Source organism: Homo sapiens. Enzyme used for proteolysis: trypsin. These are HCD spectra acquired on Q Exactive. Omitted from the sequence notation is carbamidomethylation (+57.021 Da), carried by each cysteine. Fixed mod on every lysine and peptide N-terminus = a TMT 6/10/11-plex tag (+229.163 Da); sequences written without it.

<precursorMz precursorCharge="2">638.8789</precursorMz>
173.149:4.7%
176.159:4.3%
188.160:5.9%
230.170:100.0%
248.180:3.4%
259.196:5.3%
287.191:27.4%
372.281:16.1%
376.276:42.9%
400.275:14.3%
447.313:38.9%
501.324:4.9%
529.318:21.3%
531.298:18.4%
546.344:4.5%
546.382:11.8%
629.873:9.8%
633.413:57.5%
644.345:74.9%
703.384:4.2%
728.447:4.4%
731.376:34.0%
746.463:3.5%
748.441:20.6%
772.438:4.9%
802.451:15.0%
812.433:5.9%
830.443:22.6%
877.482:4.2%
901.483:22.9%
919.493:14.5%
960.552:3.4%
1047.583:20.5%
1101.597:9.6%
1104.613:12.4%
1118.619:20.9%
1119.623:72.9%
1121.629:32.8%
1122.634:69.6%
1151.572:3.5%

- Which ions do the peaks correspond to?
  y1+: 376.276
y2+: 447.313
y3+: 546.382
y4+: 633.413
y5+: 748.441
y6+: 877.482
b1+: 287.191
b2+: 400.275
b3+: 529.318
b4+: 644.345
b5+: 731.376
b6+: 830.443
b7+: 901.483
b6-H2O+: 812.433
a1+: 259.196
a2+: 372.281
a3+: 501.324
a5+: 703.384
a6+: 802.451
prec-H2O++: 629.873
cleaved tag: 230.170

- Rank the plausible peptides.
  1. GLEDSVAK	0.99

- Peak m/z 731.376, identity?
  mz=731.376; ion=b5+; description=the first 5 residues (GLEDS), charge 1+